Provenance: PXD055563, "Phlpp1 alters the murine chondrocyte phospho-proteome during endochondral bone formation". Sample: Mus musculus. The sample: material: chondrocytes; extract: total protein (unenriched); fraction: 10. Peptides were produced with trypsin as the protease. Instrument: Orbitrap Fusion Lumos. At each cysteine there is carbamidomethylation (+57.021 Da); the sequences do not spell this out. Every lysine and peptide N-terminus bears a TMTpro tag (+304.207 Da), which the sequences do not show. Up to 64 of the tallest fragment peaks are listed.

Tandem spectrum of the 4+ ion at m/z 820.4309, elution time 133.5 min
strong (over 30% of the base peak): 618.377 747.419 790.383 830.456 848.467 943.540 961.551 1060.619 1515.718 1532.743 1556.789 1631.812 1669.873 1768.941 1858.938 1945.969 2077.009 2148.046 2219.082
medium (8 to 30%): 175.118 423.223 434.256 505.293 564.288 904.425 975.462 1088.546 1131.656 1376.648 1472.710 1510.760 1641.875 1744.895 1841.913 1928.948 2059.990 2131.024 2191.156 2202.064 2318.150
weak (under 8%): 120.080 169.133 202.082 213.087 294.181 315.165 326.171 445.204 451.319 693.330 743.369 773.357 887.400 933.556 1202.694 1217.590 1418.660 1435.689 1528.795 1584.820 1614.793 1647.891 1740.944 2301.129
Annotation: 175.12 = y1 +R; 564.29 = y4 +NQF; 693.33 = y5 +E; 790.38 = y6 +P; 904.43 = y7 +N; 975.46 = y8 +A; 1088.55 = y9 +L; 1435.69 = y12 +PVE[Cation:Na]; 1532.74 = y13 +P; 1631.81 = y14 +V; 1744.90 = y15 +L; 1858.94 = y16 +N; 1945.97 = y17 +S; 2077.01 = y18 +M; 2148.05 = y19 +A; 2219.08 = y20 +A; 2318.15 = y21 +V; 434.26 = b1 +E; 505.29 = b2 +A; 618.38 = b3 +I; 747.42 = b4 +E; 848.47 = b5 +T; 961.55 = b6 +I; 1060.62 = b7 +V; 1131.66 = b8 +A; 1202.69 = b9 +A; 1647.89 = b13; 2191.16 = b18; 773.36 = y6-NH3; 887.40 = y7-NH3; 1418.66 = y12-NH3; 1515.72 = y13-NH3; 1614.79 = y14-NH3; 1841.91 = y16-NH3; 1928.95 = y17-NH3; 2059.99 = y18-NH3; 2131.02 = y19-NH3; 2202.06 = y20-NH3; 2301.13 = y21-NH3; 830.46 = b5-H2O; 943.54 = b6-H2O; 933.56 = a6; 202.08 = int(SN); 294.18 = int(VPP); 315.17 = int(SNL); 445.20 = int(PPVE[Cation:Na]); 120.08 = imm(F)
Call: EAIETIVAAMSNLVPPVELANPENQFR + a sodium ion in place of a proton (+21.982 Da) (site open) (90%)
From protein: Guanine nucleotide-binding protein G(s) subunit alpha isoforms XLas (Gnas, Q6R0H7); Taxon: Mus musculus; Precursor neutral mass: 3277.694 Da